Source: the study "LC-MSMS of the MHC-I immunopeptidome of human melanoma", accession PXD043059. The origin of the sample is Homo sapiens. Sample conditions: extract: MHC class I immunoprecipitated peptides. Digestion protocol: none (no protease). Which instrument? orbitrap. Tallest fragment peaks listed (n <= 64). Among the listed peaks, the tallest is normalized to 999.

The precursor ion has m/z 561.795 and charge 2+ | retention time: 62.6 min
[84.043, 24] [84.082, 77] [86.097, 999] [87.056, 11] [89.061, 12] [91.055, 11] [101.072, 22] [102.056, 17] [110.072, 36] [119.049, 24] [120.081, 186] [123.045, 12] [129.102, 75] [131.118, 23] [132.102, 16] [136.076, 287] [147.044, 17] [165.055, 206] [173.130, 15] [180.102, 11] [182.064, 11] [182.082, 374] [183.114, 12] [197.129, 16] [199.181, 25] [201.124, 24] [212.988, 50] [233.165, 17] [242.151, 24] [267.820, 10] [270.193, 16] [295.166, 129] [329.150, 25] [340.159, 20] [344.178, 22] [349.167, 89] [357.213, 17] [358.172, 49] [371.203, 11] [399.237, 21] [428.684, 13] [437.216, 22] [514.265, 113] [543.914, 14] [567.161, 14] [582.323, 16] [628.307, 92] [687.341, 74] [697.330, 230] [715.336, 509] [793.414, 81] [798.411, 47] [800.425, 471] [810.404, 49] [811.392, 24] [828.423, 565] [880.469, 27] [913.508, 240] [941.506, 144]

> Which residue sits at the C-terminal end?
Tyrosine, Y.

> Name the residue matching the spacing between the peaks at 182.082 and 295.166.
The gap amounts to 113.084; the matching residue is leucine or isoleucine (L/I) at residue mass 113.084.

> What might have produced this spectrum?
* RIEDNSLLY - 0.99

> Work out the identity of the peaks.
y1 +Y (182.08) | y2 +L (295.17) | b2 +RI (270.19) | b3 +E (399.24) | b4 +D (514.27) | b5 +N (628.31) | b6 +S (715.34) | b6 2+ (358.17) | b7 +L (828.42) | b8 +L (941.51) | b6-H2O (697.33) | b6-H2O 2+ (349.17) | b7-NH3 (811.39) | a6 (687.34) | a7 (800.43) | a8 (913.51) | int. SL-CO (173.13) | int. SL-H2O (183.11) | int. SL (201.12) | Imm-E-H2O (84.04) | Imm-L/I (86.10) | Imm-N (87.06) | Imm-E (102.06) | Imm-Y (136.08)

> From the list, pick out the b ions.
b2, b3, b4, b5, b6, b7 and b8.